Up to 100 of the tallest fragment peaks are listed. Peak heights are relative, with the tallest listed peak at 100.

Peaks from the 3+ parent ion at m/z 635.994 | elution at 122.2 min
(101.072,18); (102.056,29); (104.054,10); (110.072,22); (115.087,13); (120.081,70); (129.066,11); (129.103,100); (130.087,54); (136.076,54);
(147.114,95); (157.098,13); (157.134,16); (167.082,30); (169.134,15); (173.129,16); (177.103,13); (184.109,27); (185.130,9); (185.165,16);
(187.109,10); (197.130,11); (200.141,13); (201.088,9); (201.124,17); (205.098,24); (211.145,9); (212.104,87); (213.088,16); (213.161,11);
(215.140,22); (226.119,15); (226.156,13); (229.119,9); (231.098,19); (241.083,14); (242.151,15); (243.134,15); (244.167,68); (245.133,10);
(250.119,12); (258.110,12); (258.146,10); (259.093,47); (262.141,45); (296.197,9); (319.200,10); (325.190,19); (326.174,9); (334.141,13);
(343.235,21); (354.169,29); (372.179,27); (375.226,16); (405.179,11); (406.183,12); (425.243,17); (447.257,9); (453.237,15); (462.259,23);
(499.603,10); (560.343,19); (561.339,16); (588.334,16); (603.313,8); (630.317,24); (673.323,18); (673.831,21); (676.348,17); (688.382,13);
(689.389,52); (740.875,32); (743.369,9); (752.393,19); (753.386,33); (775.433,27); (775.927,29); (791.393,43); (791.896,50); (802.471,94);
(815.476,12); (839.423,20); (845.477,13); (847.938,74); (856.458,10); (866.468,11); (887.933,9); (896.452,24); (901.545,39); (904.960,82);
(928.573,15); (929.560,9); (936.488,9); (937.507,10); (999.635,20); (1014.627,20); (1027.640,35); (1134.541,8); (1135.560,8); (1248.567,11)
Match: PNLTERIQDYDVSLDK 0.99
Modifications: none; Elemental formula: C82H132N22O30; Backbone bonds with an ion: 11 of 15; Source protein: Ubiquitin carboxyl-terminal hydrolase 7 (USP7, Q93009); Residues: 740-755; Organism: Homo sapiens; Stretches of unproven order: E5-D9
Assigned peaks:
129.103: y1-H2O
147.114: y1
212.104: b2
904.960: y15++
847.938: y14++
136.076: immonium Y
130.087: y1-NH3
791.896: y13++ iso1
262.141: y2
791.393: y13++
740.875: y12++
102.056: immonium E
184.109: a2
896.452: y15-NH3++
630.317: p-NH3+++
462.259: y4
673.831: b11++ iso1
839.423: y7
325.190: b3
101.072: immonium Q
673.323: b11++
676.348: y6
375.226: y3

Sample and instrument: Source species: Homo sapiens. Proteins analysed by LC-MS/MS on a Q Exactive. Conditions of this sample: method: Q Exactive, LC-MS/MS. The digestion used trypsin. The fragments were produced by HCD.